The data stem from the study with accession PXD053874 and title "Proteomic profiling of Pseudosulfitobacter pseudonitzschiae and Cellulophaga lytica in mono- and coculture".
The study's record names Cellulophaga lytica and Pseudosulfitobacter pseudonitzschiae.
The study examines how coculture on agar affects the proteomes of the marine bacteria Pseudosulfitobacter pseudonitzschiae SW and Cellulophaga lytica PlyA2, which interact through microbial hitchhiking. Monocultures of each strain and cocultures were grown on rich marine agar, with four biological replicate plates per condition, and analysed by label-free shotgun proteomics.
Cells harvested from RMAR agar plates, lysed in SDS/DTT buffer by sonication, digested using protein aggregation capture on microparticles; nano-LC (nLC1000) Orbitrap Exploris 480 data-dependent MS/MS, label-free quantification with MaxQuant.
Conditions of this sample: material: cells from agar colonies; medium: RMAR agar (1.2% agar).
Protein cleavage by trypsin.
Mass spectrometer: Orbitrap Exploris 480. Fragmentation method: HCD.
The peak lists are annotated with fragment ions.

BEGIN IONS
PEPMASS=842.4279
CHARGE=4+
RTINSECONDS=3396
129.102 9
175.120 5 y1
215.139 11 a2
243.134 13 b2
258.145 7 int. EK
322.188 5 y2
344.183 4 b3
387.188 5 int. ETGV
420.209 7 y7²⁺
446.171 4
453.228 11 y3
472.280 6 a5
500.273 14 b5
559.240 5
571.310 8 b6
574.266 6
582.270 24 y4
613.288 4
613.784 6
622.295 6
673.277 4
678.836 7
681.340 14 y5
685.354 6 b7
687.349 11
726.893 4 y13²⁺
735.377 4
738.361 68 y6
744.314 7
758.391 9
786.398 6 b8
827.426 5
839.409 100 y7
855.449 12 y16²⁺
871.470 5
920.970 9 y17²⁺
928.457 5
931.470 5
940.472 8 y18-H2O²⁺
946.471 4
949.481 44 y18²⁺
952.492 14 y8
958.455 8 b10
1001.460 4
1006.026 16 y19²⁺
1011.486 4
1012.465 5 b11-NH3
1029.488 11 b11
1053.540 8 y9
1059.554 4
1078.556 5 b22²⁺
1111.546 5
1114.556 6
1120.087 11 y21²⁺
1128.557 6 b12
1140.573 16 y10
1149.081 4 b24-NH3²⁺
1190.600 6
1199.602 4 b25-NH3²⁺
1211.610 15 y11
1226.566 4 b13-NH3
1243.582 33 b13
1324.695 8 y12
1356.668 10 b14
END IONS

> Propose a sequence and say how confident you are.
IETGVANTGDAVDIIGMGAEKLASTITGVEMFR
ID confidence: 99%

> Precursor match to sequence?
We calculate m/z 842.4284, so the error is -0.7 ppm.